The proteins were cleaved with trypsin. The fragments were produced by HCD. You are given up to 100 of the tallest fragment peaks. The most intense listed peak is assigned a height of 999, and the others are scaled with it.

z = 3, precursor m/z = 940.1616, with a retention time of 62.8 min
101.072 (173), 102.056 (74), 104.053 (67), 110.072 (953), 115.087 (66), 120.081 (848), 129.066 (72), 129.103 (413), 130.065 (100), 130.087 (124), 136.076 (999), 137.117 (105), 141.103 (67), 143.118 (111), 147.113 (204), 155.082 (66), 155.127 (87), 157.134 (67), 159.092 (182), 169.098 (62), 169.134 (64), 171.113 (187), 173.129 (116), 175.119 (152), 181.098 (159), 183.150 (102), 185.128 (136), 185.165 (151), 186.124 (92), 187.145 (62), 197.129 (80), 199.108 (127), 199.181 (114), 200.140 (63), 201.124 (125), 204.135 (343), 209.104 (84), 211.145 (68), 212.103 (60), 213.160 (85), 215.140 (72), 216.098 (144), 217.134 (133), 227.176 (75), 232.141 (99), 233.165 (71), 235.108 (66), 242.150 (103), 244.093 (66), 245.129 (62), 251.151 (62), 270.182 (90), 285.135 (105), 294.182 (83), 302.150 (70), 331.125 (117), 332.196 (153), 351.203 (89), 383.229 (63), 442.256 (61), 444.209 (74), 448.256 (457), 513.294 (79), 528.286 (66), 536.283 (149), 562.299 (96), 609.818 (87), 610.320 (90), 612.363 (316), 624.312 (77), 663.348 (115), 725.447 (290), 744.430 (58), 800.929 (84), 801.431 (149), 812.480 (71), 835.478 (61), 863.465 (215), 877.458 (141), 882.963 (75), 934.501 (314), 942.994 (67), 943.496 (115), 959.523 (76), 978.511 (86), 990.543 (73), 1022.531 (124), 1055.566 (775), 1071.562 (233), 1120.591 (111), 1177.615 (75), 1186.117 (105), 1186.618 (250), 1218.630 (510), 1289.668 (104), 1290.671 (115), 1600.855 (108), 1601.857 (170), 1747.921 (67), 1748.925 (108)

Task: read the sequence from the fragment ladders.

For precursor m/z 940.1616 and charge 3+: neutral mass 2817.463 Da.

With water plus a proton (19.018) as the starting point, the y ladder from the C-terminus reads:
y1 147.113: +128.095 = K
y2 204.135: +57.022 = G
y3 351.203: +147.068 = F
y4 448.256: +97.053 = P
y5 562.299: +114.043 = N
y6 663.348: +101.049 = T
y8 863.465: +200.117 = maybe L/I + S, or T + V; order not shown
y9 934.501: +71.036 = A
y10 1071.562: +137.061 = H
y12 1289.668: +218.106 = maybe A + F; order not shown
From the last y ion to the whole peptide (MH+): 1528.80 = a stretch of undetermined residues

Stepping through the b ions from the N-terminus, beginning from a proton (1.007):
b ion 442.256: +441.249 = a stretch of undetermined residues
b ion 513.294: +71.038 = A
b ion 612.363: +99.069 = V
b ion 725.447: +113.084 = L/I
b ion 812.480: +87.033 = S
b ion 1055.566: +243.086 = maybe D + Q, or E + N, or G + W; order not shown
b ion 1218.630: +163.064 = Y
b ion 1600.855: +382.225 = a stretch of undetermined residues
b ion 1747.921: +147.066 = F

Given the precursor mass, the b ion at 1218.630 and the y ion at 1289.668 break bonds that are 311.18 apart: a stretch of undetermined residues
Given the precursor mass, the b ion at 1600.855 and the y ion at 1289.668 break bonds that are 71.05 apart: A

Result: [441.249]AVLS[243.086]Y[311.18]AFHA[200.117]TNPFGK, incomplete where a mass is shown. L is written for L/I.

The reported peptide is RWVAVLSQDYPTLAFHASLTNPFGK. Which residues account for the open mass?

441.249 Da is RWV, whose residues add up to 441.249.
243.086 Da is QD, whose residues add up to 243.086.
311.18 Da is PTL, whose residues add up to 311.185.
200.117 Da is SL, whose residues add up to 200.116.
The whole peptide comes to 2817.460 Da, against 2817.463 measured.

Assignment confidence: 0.99
Assignments: 136.076 imm(Y), 110.072 imm(H), 120.081 imm(F), 1055.566 b9, 1218.630 b10, 448.256 y4, 129.103 y1-H2O, 204.135 y2, 612.363 b5, 934.501 y9, 725.447 b6, 1186.618 b21^2+ isotope, 1071.562 y10, 863.465 y8, 147.113 y1, 171.113 internal VA, 159.092 imm(W), 101.072 imm(Q), 1601.857 b14 isotope, 181.098 internal PT-H2O, 332.196 internal LAF, 185.165 internal VL-CO, 536.283 y10^2+, 801.431 b14^2+ isotope, 216.098 internal SQ, 185.128 internal LA, 217.134 internal PF-CO, 199.108 internal PT, 201.124 internal LS, 130.087 y1-NH3, 331.125 internal SQD, 173.129 internal LS-CO, 663.348 y6, 943.496 b16^2+ isotope, 1290.671 y12 isotope, 143.118 internal VA-CO, 1120.591 b20-NH3^2+, 1600.855 b14, 1748.925 b15 isotope, 285.135 internal FH, 1186.117 b21^2+, 1289.668 y12, 562.299 y5, 186.124 y2-H2O, 270.182 internal VAV, 610.320 b10^2+ isotope, 351.203 y3, 609.818 b10^2+, 978.511 b17^2+, 213.160 internal VL, 209.104 internal HA, 800.929 b14^2+, 197.129 internal TL-H2O, 513.294 b4, 444.209 internal LSQD, 215.140 internal TL, 812.480 b7, 302.150 internal PFG, 1747.921 b15, 942.994 b16^2+, 157.134 internal LA-CO, 528.286 b9^2+, 244.093 internal QD, 383.229 internal PTLA, 187.145 internal TL-CO, 245.129 internal PF, 442.256 b3, 212.103 internal NP